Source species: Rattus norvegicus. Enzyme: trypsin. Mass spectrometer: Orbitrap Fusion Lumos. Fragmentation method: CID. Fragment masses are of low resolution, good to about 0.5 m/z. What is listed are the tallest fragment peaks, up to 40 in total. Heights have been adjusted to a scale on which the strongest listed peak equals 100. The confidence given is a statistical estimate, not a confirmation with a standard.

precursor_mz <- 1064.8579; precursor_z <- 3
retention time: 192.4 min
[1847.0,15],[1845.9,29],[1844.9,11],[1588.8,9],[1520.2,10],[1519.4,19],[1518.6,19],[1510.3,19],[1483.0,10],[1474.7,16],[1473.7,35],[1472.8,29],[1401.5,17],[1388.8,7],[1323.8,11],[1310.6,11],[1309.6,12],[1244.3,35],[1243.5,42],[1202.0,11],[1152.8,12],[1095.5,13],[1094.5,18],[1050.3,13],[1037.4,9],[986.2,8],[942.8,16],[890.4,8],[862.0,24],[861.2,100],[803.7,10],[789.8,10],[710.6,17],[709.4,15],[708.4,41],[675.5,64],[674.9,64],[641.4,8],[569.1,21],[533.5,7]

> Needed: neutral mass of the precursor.
Applying (m/z − 1.00728) × 3 yields 3191.552 Da.

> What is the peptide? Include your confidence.
(tmt)-YTVDK(tmt)APDAWDYSQGFVNEEMIR, confident, 99%

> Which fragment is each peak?
890.4 is y7, 1037.4 is y8 +F, 1094.5 is y9 +G, 1309.6 is y11 +SQ, 1472.8 is y12 +Y, 1844.9 is y15 +AWD, 1243.5 is y19^2, 708.4 is b4, 533.5 is b5^2 +K(tmt), 569.1 is b6^2 +A, 674.9 is b8^2 +PD, 710.6 is b9^2 +A, 803.7 is b10^2 +W, 861.2 is b11^2 +D, 942.8 is b12^2 +Y, 986.2 is b13^2 +S, 1050.3 is b14^2 +Q, 1202.0 is b17^2 +GFV, 1588.8 is b10-17, 709.4 is b4 iso1, 1095.5 is y9 iso1, 1310.6 is y11 iso1

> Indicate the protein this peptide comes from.
NADH-cytochrome b5 reductase 3 (Cyb5r3, P20070), residues 237 to 259.

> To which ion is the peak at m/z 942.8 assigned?
m/z 942.8 represents b12^2, namely the first 12 residues (YTVDKAPDAWDY), charge 2+.